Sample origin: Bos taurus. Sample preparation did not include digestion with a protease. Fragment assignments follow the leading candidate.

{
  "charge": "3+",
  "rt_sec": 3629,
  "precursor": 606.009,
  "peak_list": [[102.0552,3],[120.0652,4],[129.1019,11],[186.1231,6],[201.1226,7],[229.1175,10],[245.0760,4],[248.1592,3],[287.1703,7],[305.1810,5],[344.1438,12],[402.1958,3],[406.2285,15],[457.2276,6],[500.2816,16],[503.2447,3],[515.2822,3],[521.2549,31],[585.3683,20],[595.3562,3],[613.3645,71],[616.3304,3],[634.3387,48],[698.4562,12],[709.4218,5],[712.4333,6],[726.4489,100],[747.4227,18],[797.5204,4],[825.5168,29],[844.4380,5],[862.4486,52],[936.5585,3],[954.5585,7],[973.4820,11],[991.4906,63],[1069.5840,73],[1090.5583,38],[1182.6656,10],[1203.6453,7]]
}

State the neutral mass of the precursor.
1815.005 Da, i.e. (m/z − 1.00728) × 3.

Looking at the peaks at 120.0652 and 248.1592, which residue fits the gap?
A residue mass of 128.0950, that of lysine (K), matches the observed gap of 128.0940.

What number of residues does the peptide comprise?
Its length is 17 residues.

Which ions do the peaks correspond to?
120.0652 y1 +T; 248.1592 y2 +K; 305.1810 y3 +G; 406.2285 y4 +T; 521.2549 y5 +D; 634.3387 y6 +I; 747.4227 y7 +I; 862.4486 y8 +D; 991.4906 y9 +E; 1090.5583 y10 +V; 1203.6453 y11 +I; 287.1703 b3 +TGK; 500.2816 b5 +NV; 613.3645 b6 +L; 726.4489 b7 +I; 825.5168 b8 +V; 954.5585 b9 +E; 1069.5840 b10 +D; 1182.6656 b11 +I; 102.0552 y1-18; 503.2447 y5-18; 616.3304 y6-18; 844.4380 y8-18; 973.4820 y9-18; 595.3562 b6-18; 709.4218 b7-17; 585.3683 a6; 698.4562 a7; 797.5204 a8; 186.1231 GK internal; 201.1226 VE-28 internal; 229.1175 VE internal; 245.0760 ED internal; 344.1438 VED internal; 402.1958 DTGK internal; 457.2276 IVED internal

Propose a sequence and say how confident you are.
1) TGKNVLIVEDIIDTGKT (confident, 99%)

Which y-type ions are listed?
y1, y2, y3, y4, y5, y6, y7, y8, y9, y10 and y11.

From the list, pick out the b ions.
b3, b5, b6, b7, b8, b9, b10 and b11.